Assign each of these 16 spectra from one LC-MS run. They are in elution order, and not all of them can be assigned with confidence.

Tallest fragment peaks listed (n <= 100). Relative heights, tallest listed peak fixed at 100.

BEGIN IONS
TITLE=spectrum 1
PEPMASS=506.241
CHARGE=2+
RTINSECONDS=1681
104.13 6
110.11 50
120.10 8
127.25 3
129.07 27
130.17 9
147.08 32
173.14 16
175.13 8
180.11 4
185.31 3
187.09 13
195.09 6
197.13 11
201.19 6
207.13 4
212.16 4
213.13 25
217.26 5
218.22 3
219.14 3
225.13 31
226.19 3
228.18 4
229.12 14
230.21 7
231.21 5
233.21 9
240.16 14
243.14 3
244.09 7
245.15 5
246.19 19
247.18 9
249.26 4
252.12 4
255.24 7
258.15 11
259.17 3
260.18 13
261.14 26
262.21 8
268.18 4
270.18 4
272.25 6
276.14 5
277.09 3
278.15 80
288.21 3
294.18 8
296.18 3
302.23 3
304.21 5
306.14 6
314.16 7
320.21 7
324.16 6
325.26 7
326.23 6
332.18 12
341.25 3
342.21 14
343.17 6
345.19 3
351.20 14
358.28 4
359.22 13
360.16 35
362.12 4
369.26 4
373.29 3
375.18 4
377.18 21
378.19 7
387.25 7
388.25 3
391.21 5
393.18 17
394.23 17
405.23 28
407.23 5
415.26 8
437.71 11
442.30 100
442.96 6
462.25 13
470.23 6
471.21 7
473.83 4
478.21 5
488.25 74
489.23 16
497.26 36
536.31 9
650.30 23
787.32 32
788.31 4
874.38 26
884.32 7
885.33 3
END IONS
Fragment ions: [(175.13, "y1"), (272.25, "y2"), (373.29, "y3"), (536.31, "y4"), (650.30, "y5"), (787.32, "y6"), (874.38, "y7"), (437.71, "y7²⁺"), (225.13, "b2"), (362.12, "b3"), (207.13, "b2-H2O"), (197.13, "a2"), (497.26, "precursor-H2O²⁺"), (788.31, "y6+i")]
Proposed peptide: HSHNYTPR
Posterior probability: 95%

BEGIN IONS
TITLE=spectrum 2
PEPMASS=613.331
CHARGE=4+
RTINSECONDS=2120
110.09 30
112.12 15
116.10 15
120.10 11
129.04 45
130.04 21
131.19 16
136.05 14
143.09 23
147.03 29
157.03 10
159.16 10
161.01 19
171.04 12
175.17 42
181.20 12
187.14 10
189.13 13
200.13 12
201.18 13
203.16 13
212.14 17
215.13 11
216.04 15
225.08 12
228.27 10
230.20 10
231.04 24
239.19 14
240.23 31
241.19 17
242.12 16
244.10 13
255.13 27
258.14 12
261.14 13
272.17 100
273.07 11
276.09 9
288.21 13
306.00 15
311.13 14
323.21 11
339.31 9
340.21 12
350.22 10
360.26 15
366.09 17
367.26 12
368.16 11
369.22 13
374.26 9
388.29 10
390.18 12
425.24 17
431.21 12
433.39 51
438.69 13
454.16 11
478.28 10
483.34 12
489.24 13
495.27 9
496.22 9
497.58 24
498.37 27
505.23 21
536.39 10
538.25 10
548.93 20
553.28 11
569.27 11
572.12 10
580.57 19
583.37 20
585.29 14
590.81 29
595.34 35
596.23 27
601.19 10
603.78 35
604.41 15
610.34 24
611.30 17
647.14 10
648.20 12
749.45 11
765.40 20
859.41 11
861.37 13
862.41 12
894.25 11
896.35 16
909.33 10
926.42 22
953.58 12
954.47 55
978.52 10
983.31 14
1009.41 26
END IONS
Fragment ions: nothing assigned
Proposed peptide: unknown

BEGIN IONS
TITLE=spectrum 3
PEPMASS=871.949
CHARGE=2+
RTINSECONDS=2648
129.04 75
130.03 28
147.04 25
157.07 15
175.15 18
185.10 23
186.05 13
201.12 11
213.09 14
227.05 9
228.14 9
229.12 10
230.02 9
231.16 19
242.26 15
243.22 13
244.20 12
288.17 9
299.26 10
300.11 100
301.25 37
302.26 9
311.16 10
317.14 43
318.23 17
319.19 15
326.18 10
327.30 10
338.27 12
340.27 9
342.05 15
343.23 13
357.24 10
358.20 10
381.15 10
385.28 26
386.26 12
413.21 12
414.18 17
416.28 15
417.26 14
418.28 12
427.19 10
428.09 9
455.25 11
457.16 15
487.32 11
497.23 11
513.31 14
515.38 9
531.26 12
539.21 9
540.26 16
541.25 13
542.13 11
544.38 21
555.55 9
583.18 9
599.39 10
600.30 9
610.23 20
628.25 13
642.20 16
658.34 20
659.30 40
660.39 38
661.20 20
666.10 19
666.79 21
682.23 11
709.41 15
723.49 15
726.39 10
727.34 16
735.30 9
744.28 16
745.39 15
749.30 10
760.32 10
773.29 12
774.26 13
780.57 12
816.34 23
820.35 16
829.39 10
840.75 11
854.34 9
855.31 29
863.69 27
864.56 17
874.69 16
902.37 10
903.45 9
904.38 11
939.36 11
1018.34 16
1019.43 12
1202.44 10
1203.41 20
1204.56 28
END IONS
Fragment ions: nothing assigned
Proposed peptide: no peptide assigned

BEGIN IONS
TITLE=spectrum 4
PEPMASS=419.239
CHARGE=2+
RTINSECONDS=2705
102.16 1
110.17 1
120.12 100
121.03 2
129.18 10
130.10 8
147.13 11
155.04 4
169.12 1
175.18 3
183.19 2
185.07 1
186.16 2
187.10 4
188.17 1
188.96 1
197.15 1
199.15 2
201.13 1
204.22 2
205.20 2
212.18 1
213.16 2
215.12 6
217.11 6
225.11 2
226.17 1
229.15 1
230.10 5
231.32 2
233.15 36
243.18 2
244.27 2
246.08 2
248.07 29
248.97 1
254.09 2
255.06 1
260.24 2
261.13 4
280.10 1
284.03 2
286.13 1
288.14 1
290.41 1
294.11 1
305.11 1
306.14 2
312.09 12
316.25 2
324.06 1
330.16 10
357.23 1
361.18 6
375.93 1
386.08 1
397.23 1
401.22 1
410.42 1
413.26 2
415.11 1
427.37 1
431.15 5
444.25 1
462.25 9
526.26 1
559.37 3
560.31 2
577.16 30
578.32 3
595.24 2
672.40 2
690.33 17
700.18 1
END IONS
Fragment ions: [(147.13, "y1"), (248.07, "y2"), (361.18, "y3"), (462.25, "y4"), (577.16, "y5"), (690.33, "y6"), (261.13, "b2"), (129.18, "y1-H2O"), (230.10, "y2-H2O"), (559.37, "y5-H2O"), (233.15, "a2"), (578.32, "y5+i")]
Proposed peptide: FLDTITK
Posterior probability: 95%

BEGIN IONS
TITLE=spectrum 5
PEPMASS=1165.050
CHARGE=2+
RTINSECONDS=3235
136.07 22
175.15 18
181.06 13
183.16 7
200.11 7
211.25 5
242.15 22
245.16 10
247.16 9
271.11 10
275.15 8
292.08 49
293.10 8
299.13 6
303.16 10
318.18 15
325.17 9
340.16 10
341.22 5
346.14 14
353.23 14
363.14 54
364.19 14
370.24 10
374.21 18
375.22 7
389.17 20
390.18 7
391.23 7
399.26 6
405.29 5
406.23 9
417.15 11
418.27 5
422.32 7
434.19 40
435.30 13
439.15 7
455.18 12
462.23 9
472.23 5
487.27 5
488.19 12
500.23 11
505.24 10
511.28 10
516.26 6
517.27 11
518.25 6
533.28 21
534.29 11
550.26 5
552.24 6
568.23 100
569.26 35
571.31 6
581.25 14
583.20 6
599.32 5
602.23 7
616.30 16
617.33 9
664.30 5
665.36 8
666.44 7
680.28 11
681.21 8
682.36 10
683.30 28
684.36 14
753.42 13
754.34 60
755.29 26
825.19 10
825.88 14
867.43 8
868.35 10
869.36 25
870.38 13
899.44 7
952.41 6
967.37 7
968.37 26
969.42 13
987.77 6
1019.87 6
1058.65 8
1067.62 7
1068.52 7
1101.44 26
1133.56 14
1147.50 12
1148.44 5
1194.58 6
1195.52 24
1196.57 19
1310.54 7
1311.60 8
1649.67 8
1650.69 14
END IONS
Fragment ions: nothing assigned
Proposed peptide: no reliable match

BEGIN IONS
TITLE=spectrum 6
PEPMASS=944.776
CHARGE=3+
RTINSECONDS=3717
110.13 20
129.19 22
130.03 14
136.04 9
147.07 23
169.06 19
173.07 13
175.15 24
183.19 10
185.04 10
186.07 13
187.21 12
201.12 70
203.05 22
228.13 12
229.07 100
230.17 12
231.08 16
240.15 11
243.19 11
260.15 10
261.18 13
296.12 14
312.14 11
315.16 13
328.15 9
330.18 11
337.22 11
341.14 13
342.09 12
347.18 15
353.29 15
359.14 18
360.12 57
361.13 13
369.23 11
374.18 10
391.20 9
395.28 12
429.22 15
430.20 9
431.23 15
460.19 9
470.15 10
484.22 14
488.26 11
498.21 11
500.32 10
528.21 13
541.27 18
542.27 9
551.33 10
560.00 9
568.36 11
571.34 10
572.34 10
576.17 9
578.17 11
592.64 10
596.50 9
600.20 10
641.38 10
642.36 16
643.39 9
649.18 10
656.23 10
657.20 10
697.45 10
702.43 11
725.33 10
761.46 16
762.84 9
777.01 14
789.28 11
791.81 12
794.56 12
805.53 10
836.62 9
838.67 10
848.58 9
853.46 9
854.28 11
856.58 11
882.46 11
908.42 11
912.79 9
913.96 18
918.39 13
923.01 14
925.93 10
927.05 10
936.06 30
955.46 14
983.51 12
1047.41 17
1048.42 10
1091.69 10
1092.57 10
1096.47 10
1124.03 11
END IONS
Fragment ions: [(147.07, "y1"), (347.18, "y3"), (484.22, "y4"), (541.27, "y5"), (642.36, "y6"), (789.28, "y7"), (918.39, "y8"), (1047.41, "y9"), (725.33, "y13²⁺"), (229.07, "b2"), (360.12, "b3"), (955.46, "b8"), (330.18, "y3-NH3"), (201.12, "a2"), (110.13, "immonium H"), (361.13, "b3+i"), (643.39, "y6+i"), (1048.42, "y9+i")]
Proposed peptide: VEMVQIVRPEDSM(ox)AALEEM(ox)TGHAEK
Posterior probability: 98%

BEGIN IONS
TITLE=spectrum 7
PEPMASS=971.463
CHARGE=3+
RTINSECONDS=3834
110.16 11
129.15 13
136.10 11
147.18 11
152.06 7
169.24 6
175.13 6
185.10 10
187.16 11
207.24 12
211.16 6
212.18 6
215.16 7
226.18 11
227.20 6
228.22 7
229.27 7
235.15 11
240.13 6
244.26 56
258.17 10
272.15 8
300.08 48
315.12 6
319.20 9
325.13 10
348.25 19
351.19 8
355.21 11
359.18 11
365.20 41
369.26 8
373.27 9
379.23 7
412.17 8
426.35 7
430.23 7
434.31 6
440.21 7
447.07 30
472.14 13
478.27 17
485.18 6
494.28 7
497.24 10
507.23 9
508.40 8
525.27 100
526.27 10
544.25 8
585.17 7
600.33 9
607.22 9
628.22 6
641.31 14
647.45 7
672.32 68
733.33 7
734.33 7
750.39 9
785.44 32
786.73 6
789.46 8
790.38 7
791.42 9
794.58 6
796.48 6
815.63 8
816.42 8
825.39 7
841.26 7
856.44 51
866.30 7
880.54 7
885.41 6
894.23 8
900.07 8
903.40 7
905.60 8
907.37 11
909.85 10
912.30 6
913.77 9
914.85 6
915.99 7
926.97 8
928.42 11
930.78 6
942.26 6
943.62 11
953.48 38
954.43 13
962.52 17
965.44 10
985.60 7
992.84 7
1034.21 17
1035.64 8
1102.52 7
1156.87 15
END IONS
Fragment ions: [(147.18, "y1"), (244.26, "y2"), (478.27, "y4"), (641.31, "y5"), (928.42, "y8"), (985.60, "y9"), (647.45, "y12²⁺"), (825.39, "y15²⁺"), (903.40, "y16²⁺"), (1034.21, "y18²⁺"), (215.16, "b2"), (472.14, "b4"), (600.33, "b5"), (907.37, "b15²⁺"), (129.15, "y1-H2O"), (226.18, "y2-H2O"), (325.13, "b3-H2O"), (187.16, "a2"), (315.12, "a3"), (965.44, "precursor-H2O³⁺"), (110.16, "immonium H"), (136.10, "immonium Y")]
Proposed peptide: LTQEQMDNFRQEVHGNGLSSYPHPK
Posterior probability: 99%

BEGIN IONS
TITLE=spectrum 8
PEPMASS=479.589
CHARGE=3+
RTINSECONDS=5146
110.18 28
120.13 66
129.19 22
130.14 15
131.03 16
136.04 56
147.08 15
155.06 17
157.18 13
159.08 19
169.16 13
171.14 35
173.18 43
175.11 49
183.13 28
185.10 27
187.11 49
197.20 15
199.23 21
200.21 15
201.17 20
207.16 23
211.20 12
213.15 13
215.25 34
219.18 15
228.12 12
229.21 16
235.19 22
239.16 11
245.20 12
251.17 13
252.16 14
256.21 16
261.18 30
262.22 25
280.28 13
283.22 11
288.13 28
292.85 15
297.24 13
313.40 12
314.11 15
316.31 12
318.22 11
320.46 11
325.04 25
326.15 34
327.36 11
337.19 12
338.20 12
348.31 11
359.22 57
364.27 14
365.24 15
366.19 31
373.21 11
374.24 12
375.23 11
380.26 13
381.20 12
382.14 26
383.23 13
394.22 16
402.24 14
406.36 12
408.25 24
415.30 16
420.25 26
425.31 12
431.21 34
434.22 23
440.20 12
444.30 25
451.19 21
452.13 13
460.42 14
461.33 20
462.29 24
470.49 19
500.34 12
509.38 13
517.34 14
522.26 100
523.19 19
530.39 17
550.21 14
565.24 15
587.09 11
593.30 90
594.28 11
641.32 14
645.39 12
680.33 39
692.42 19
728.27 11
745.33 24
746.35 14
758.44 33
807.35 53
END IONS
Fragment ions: [(175.11, "y1"), (288.13, "y2"), (359.22, "y3"), (522.26, "y4"), (593.30, "y5"), (692.42, "y6"), (807.35, "y7"), (509.38, "y9²⁺"), (159.08, "b2"), (745.33, "b7"), (373.21, "b7²⁺"), (131.03, "a2"), (120.13, "immonium F"), (136.04, "immonium Y"), (523.19, "y4+i"), (594.28, "y5+i"), (746.35, "b7+i")]
Proposed peptide: GTFNPIDVAYAIR
Posterior probability: 99%

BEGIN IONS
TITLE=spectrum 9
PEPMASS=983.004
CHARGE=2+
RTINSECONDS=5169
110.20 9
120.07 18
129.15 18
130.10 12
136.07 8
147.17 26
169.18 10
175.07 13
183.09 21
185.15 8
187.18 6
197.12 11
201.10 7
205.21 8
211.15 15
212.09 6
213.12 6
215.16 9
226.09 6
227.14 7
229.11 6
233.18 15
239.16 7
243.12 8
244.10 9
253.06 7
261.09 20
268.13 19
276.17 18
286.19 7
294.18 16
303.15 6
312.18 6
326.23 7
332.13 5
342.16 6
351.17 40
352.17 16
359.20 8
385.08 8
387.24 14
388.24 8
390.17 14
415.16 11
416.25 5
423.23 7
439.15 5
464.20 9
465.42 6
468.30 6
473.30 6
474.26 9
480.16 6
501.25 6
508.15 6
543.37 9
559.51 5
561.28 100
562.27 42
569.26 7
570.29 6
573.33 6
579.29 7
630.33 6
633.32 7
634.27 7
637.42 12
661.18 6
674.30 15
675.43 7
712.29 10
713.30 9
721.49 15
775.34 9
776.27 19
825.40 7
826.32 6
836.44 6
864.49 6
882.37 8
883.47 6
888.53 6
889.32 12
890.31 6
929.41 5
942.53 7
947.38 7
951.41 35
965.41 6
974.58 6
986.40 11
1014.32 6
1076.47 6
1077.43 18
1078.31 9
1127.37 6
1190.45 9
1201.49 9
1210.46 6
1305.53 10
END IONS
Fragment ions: [(147.17, "y1"), (294.18, "y2"), (351.17, "y3"), (464.20, "y4"), (561.28, "y5"), (674.30, "y6"), (775.34, "y7"), (888.53, "y8"), (721.49, "y13²⁺"), (205.21, "b2"), (423.23, "b4"), (661.18, "b6"), (776.27, "b7"), (889.32, "b8"), (1077.43, "b10"), (1190.45, "b11"), (129.15, "y1-H2O"), (543.37, "y5-H2O"), (187.18, "b2-H2O"), (633.32, "a6"), (276.17, "b3 or y2-H2O"), (562.27, "y5+i"), (675.43, "y6+i"), (890.31, "b8+i"), (1078.31, "b10+i")]
Proposed peptide: FGAM(ox)THDLGMLTLPIGFK
Posterior probability: 99%

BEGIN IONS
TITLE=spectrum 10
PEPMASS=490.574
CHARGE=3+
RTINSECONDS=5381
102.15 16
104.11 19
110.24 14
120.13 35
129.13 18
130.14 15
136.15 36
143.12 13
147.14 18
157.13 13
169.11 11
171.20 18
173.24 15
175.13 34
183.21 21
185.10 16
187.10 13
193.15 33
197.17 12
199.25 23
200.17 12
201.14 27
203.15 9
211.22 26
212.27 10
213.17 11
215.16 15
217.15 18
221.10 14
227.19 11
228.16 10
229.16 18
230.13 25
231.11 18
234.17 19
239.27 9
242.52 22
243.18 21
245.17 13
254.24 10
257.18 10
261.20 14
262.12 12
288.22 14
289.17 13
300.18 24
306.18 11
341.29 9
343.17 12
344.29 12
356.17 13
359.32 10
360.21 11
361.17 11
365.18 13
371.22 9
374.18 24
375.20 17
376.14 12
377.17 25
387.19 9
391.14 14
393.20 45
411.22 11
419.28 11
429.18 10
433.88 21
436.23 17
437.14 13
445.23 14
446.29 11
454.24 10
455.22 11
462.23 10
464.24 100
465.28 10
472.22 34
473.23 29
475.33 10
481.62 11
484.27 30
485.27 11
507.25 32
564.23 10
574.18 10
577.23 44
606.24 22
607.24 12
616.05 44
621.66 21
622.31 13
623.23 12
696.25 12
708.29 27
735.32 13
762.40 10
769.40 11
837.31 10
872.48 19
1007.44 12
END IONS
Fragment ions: nothing assigned
Proposed peptide: none found

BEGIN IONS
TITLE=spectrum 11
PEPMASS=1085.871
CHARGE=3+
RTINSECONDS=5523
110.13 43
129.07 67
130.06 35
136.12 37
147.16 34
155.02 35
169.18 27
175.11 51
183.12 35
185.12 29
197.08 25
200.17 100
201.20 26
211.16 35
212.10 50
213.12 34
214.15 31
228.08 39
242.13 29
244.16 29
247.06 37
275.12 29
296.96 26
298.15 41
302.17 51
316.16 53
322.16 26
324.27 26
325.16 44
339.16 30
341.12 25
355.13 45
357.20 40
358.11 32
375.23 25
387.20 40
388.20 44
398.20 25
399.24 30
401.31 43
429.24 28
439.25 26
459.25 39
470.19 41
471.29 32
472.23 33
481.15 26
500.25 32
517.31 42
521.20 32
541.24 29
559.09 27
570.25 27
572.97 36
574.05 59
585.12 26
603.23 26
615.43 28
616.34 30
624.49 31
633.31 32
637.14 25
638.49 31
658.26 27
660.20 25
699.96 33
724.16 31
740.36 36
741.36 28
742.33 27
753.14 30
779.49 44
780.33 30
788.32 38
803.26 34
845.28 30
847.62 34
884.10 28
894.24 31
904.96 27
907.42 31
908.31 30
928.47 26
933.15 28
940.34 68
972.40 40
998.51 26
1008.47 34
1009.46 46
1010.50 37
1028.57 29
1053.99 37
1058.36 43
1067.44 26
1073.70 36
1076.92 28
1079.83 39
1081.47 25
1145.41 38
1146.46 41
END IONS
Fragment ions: nothing assigned
Proposed peptide: unassigned

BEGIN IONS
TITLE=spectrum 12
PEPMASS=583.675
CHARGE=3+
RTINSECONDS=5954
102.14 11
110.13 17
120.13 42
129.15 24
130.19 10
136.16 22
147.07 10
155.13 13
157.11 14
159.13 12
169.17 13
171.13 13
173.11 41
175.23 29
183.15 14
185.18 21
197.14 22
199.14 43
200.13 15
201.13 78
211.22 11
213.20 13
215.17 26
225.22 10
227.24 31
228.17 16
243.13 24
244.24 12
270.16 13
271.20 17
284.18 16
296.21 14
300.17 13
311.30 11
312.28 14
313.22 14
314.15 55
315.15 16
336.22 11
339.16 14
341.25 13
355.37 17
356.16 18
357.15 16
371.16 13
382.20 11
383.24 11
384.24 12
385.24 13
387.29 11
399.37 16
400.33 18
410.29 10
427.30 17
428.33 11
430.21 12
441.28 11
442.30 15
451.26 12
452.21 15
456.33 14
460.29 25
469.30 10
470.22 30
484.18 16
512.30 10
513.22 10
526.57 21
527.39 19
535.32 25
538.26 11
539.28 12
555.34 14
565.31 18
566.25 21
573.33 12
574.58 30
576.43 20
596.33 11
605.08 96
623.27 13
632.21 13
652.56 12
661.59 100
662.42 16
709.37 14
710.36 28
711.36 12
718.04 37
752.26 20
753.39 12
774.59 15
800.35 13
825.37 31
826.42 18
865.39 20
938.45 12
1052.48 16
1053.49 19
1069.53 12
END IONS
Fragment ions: nothing assigned
Proposed peptide: unassigned

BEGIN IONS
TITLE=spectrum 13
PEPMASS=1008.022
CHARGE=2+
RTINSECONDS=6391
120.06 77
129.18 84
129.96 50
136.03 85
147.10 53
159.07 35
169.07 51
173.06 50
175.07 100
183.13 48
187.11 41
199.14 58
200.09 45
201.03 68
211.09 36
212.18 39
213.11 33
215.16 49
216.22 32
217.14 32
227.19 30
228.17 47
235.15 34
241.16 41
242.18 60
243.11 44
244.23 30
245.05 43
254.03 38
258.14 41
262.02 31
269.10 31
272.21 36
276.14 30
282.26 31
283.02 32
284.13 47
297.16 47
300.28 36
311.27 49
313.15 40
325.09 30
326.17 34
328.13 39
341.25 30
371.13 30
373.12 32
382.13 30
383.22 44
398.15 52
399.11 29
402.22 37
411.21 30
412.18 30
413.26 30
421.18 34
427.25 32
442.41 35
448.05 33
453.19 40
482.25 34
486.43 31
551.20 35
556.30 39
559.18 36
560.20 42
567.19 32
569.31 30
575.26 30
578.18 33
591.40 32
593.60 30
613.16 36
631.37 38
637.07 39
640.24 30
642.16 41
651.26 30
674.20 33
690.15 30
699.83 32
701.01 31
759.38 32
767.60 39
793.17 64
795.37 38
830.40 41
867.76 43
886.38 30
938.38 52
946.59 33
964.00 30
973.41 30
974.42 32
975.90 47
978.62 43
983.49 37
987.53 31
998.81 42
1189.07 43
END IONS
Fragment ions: nothing assigned
Proposed peptide: unassigned

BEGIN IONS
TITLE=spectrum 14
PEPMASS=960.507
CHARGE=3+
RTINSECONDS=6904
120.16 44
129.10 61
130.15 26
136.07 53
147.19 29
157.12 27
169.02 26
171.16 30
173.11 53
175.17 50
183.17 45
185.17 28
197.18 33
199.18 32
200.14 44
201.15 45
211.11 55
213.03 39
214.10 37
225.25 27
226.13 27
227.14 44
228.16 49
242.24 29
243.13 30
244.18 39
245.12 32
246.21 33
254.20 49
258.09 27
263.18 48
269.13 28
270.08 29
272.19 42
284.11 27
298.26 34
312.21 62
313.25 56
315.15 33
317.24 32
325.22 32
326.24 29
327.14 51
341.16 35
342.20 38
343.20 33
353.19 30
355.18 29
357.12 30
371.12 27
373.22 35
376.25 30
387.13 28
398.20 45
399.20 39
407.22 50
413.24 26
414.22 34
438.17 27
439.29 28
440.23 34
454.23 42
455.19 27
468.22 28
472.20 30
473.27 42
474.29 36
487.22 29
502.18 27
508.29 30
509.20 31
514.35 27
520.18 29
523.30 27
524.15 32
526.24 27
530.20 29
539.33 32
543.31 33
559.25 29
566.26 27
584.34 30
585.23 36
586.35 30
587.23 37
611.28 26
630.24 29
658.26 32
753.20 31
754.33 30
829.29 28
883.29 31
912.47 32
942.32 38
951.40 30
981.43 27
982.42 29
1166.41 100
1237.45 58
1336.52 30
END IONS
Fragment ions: nothing assigned
Proposed peptide: no confident match

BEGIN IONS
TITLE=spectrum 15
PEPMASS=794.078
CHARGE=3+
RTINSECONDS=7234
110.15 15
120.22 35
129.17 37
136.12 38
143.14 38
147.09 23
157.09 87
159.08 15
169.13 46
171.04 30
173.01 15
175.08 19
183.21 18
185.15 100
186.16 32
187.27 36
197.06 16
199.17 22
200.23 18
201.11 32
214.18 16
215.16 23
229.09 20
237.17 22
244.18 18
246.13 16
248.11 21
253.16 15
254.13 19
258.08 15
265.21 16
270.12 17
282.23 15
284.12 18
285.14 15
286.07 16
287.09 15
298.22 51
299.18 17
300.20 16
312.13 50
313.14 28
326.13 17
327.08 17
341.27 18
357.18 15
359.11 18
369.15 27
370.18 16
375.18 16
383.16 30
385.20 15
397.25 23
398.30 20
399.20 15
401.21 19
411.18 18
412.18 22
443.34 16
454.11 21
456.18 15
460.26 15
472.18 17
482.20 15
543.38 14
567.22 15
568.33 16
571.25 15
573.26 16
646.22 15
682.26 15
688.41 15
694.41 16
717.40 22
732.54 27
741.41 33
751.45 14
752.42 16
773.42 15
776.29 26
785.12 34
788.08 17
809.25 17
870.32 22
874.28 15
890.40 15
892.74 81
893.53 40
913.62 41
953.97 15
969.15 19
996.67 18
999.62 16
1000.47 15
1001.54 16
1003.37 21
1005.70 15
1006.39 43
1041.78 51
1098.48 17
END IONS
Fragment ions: [(147.09, "y1"), (248.11, "y2"), (482.20, "y4"), (741.41, "y7"), (1003.37, "y9"), (785.12, "y14²⁺"), (913.62, "y17²⁺"), (1006.39, "y19²⁺"), (1041.78, "y20²⁺"), (185.15, "b2"), (298.22, "b3"), (369.15, "b4"), (129.17, "y1-H2O"), (157.09, "a2"), (788.08, "precursor-H2O³⁺"), (110.15, "immonium H"), (120.22, "immonium F"), (136.12, "immonium Y")]
Proposed peptide: ALLAGQSGISLIDHFDTSAYATK at M+1
Posterior probability: 85%
Close rivals: none of these (15%)

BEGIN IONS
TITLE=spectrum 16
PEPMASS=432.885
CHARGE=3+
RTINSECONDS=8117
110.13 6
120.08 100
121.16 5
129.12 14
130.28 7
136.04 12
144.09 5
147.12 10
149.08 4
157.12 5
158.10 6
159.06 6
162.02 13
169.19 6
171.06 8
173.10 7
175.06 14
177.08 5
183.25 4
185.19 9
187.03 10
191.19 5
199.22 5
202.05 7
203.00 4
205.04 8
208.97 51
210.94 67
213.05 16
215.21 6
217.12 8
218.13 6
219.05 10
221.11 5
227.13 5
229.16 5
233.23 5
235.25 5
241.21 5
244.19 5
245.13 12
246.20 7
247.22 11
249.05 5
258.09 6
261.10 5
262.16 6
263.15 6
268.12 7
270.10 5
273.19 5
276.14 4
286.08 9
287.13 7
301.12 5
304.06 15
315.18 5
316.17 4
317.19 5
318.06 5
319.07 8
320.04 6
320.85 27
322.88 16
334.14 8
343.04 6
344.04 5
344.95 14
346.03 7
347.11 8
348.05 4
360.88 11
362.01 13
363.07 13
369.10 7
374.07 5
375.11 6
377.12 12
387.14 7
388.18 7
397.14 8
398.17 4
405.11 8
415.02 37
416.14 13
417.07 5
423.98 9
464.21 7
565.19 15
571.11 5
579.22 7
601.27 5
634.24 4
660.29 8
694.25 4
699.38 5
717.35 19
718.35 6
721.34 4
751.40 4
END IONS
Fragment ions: nothing assigned
Proposed peptide: unassigned

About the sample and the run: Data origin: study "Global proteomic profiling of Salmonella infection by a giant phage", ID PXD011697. Sampled organism(s): Salmonella phage SPN3US. Experimental condition: material: cells; medium: M9CA medium with glucose. Digest: trypsin. MS/MS acquired on Orbitrap Fusion Lumos. Fragment masses are of low resolution, good to about 0.5 m/z.